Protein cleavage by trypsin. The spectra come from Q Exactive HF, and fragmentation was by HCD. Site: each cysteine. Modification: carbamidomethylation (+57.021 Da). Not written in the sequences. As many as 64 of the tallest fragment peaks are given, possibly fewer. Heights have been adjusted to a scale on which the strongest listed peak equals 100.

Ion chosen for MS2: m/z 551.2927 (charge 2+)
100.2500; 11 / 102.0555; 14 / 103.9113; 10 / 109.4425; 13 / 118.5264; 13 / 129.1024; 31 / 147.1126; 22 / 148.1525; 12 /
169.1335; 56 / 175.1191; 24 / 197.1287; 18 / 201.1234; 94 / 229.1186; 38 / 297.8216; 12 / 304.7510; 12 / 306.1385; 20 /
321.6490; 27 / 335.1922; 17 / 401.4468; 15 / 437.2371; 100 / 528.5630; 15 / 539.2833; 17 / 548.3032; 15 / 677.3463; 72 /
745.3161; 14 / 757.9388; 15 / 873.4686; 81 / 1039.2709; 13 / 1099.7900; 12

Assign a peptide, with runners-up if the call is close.
VEPVENVTSK
Certainty: 99%
Also possible: none

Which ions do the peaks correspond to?
147.1126 is y(1) +K, 335.1922 is y(3) +TS, 548.3032 is y(5) +NV, 677.3463 is y(6) +E, 873.4686 is y(8) +PV, 437.2371 is y(8)^2, 229.1186 is b(2) +VE, 129.1024 is y(1)-H2O, 201.1234 is a(2), 169.1335 is internal-PV-CO, 197.1287 is internal-PV, 539.2833 is internal-PVENV, 102.0555 is immonium E

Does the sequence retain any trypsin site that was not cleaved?
None present.

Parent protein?
Putative ion channel POLLUX-like 2 (At5g43745, Q940Y9, Arabidopsis thaliana), residues 407 to 416; number of other genes with the same peptide: 2.